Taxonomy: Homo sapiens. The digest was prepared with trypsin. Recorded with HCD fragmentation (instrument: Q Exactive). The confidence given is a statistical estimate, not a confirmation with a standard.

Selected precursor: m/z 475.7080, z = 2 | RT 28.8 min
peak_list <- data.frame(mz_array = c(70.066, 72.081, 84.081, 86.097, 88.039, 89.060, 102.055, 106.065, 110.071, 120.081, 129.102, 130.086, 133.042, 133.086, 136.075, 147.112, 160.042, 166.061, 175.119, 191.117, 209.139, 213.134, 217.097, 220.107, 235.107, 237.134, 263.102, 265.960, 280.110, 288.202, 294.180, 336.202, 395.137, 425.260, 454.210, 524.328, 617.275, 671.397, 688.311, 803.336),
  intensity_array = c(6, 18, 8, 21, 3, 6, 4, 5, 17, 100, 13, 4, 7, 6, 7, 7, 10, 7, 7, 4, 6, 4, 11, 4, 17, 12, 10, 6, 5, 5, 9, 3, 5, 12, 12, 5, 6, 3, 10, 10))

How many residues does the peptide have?
It has 7 residues.

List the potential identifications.
#1 FDAYC[Carbamidomethyl]FK [near certain, 99%]

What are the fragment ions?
[(147.11, "y1 +K"), (294.18, "y2 +F"), (454.21, "y3 +C[Carbamidomethyl]"), (617.28, "y4 +Y"), (688.31, "y5 +A"), (803.34, "y6 +D"), (263.10, "b2 +FD"), (129.10, "y1-H2O"), (130.09, "y1-NH3"), (235.11, "a2"), (395.14, "internal AYC[Carbamidomethyl]"), (84.08, "imm. K-NH3"), (88.04, "imm. D"), (120.08, "imm. F"), (133.04, "imm. C(cam)"), (136.08, "imm. Y")]

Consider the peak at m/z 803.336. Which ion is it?
Peak m/z 803.336 -> y6: the last 6 residues (DAYCFK), charge 1+.